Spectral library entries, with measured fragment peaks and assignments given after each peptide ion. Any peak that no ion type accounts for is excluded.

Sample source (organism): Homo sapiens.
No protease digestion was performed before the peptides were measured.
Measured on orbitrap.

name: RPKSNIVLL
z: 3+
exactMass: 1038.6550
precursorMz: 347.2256
[795.48:10] = b7
[767.49:63] = a7
[696.41:23] = b6
[668.42:26] = a6
[583.33:4] = b5
[398.24:5] = b7²⁺
[382.26:2] = b3
[340.20:9] = b6-NH3²⁺
[283.66:2] = b5-NH3²⁺
[254.16:2] = b2
[245.19:3] = y2
[132.10:33] = y1
[86.10:100] = immonium L/I
//
ID confidence: confident

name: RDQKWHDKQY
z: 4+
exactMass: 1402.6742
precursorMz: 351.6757
[966.46:9] = b7
[528.30:6] = b4
[426.22:6] = b6²⁺
[381.19:7] = HDK internal
[292.13:6] = y2-H2O
[272.14:100] = b2
[255.11:11] = b2-NH3
[182.08:14] = y1
[159.09:23] = immonium W
[136.08:97] = immonium Y
//
ID confidence: confident

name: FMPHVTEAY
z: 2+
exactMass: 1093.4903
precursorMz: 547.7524
[913.42:19] = b8
[842.38:12] = b7
[824.37:8] = b7-H2O
[816.39:31] = y7
[798.38:7] = y7-H2O
[695.33:6] = b6-H2O
[635.31:35] = PHVTEA internal
[612.30:13] = b5
[564.28:26] = PHVTE internal
[513.23:7] = b4
[435.23:8] = PHVT internal
[334.19:17] = PHV internal
[279.12:8] = b2
[253.12:22] = y2
[251.12:59] = a2
[182.08:100] = y1
[136.08:60] = immonium Y
[120.08:35] = immonium F
[110.07:6] = immonium H
[104.05:9] = immonium M
//
ID confidence: confident

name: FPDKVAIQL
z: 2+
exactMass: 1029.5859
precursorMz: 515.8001
[899.50:3] = b8
[883.53:7] = y8
[866.50:11] = y8-NH3
[771.44:14] = b7
[769.45:4] = y7-NH3
[753.43:4] = b7-H2O
[743.45:12] = a7
[658.36:30] = b6
[630.36:9] = a6
[624.37:29] = PDKVAI internal
[587.32:8] = b5
[569.31:11] = b5-H2O
[511.29:25] = PDKVA internal
[488.25:9] = b4
[440.25:14] = PDKV internal
[414.24:5] = DKVA internal
[360.16:7] = b3
[343.20:3] = DKV internal
[341.18:19] = PDK internal
[260.16:5] = y2
[243.13:22] = y2-NH3
[242.15:32] = y2-H2O
[217.13:10] = a2
[132.10:22] = y1
[120.08:100] = immonium F
//
ID confidence: confident